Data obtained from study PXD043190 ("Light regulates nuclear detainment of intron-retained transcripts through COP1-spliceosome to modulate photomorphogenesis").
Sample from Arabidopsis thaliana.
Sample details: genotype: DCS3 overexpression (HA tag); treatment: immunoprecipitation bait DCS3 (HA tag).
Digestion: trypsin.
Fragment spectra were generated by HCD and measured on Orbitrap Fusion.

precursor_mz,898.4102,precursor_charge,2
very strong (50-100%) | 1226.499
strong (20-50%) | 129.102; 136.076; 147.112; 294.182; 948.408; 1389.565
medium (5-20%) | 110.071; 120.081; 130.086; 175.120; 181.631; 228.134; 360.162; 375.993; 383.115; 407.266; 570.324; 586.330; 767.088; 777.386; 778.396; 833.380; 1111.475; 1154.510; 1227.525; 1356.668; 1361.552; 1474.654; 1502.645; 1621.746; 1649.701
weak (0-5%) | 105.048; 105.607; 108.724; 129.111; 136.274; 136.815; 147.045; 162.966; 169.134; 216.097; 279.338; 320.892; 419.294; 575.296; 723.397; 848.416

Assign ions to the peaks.
mz,ion
120.081,imm F
129.102,y1-H2O
130.086,y1-NH3
136.076,imm Y
147.112,y1
294.182,y2
407.266,y3
570.324,y4
833.380,b7
848.416,y6
948.408,b8
1111.475,b9
1226.499,b10
1389.565,b11
1474.654,a12
1502.645,b12
1649.701,b13

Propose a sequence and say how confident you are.
[+42.0106]-AGYRVEDDYDYLFK (prob. 0.99)

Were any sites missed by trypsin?
Count: 1. Location: after R4.

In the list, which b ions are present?
b7, b8, b9, b10, b11, b12 and b13.

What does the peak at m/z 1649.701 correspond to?
The signal at m/z 1649.701 corresponds to b13, namely the first 13 residues (AGYRVEDDYDYLF), charge 1+.

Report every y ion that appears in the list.
y1, y2, y3, y4 and y6.